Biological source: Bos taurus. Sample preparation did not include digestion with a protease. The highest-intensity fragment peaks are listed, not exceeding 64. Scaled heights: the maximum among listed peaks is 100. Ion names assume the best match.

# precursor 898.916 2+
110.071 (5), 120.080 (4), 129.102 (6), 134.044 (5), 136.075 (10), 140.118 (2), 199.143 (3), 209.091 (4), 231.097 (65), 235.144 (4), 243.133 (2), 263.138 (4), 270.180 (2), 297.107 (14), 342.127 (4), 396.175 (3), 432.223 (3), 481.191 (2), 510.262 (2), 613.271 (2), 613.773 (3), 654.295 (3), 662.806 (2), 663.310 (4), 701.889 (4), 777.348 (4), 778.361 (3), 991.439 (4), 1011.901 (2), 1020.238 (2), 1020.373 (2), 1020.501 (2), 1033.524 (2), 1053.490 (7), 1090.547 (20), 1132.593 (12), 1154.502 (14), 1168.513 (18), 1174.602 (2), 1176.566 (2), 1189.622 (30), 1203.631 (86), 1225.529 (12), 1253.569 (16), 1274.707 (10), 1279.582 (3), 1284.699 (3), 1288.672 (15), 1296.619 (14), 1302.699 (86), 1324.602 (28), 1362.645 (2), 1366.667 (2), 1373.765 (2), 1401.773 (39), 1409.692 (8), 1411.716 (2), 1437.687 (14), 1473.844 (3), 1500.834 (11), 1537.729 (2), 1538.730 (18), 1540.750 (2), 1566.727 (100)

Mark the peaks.
y1 = 134.044 | y2 = 231.097 | b6 = 778.361 | b8 = 1053.490 | b9 = 1168.513 | b10 = 1225.529 | b10++ = 613.271 | b11 = 1324.602 | b11++ = 662.806 | b12 = 1437.687 | b13 = 1566.727 | y3-H2O = 342.127 | b11-NH3++ = 654.295 | a12 = 1409.692 | a13 = 1538.730 | internal GVL = 270.180 | immonium F = 120.080 | immonium Y = 136.075

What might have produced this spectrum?
* GSQYWRFQDGVLEPD, 98%